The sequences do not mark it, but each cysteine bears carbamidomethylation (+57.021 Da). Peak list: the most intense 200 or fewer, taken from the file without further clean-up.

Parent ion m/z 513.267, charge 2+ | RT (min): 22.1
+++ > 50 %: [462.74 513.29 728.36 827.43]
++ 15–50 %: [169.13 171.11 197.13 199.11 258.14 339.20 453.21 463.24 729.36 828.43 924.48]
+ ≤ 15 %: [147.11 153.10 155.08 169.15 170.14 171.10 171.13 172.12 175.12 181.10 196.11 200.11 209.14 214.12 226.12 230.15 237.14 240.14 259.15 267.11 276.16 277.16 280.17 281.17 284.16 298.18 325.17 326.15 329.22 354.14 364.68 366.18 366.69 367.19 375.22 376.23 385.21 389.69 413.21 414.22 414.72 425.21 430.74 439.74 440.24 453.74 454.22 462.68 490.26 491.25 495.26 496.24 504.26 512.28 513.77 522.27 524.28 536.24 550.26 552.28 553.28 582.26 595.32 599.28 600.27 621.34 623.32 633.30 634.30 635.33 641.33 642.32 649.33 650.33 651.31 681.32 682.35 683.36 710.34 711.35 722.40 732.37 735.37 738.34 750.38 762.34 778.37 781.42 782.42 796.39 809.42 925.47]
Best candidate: TPVSEHLDK
How sure: very strong, 99%
Competing matches: nothing close
PTMs: none | Calculated monoisotopic mass: 1024.5189 Da | Taxon: Mus musculus | Order not shown by the fragments: E5-H6, L7-D8
Peak identities: 147.11 is y1+; 169.13 is PV-CO internal; 170.14 is PV-CO internal isotope; 171.11 is a2+; 172.12 is a2+ isotope; 181.10 is b2-H2O+; 197.13 is PV internal; 199.11 is b2+; 200.11 is b2+ isotope; 267.11 is EH internal; 280.17 is b3-H2O+; 281.17 is b3-H2O+ isotope; 284.16 is PVS internal; 298.18 is b3+; 354.14 is SEH internal; 364.68 is y6++; 366.18 is HLD internal; 375.22 is y3+; 376.23 is y3+ isotope; 385.21 is b4+; 413.21 is PVSE internal; 414.22 is y7++; 414.72 is y7++ isotope; 453.21 is VSEH internal; 453.74 is y8-H2O++; 462.74 is y8++; 463.24 is y8++ isotope; 495.26 is y4-NH3+; 496.24 is b5-H2O+; 504.26 is precursor-H2O++; 550.26 is PVSEH internal; 623.32 is y5-H2O+; 633.30 is b6-H2O+; 634.30 is b6-H2O+ isotope; 641.33 is y5+; 642.32 is y5+ isotope; 651.31 is b6+; 710.34 is y6-H2O+; 711.35 is y6-H2O+ isotope; 728.36 is y6+; 729.36 is y6+ isotope; 809.42 is y7-H2O+; 827.43 is y7+; 828.43 is y7+ isotope; 924.48 is y8+

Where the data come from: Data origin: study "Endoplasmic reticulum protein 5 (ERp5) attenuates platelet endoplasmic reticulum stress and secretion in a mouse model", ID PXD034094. Species: Mus musculus. Recorded for this sample: genotype: wild type; material: platelet releasate; treatment: thrombin 0.5 U/ml; time: 5 min; sex: male. The protease used was trypsin. The instrument was Q Exactive HF, and the fragmentation method was HCD.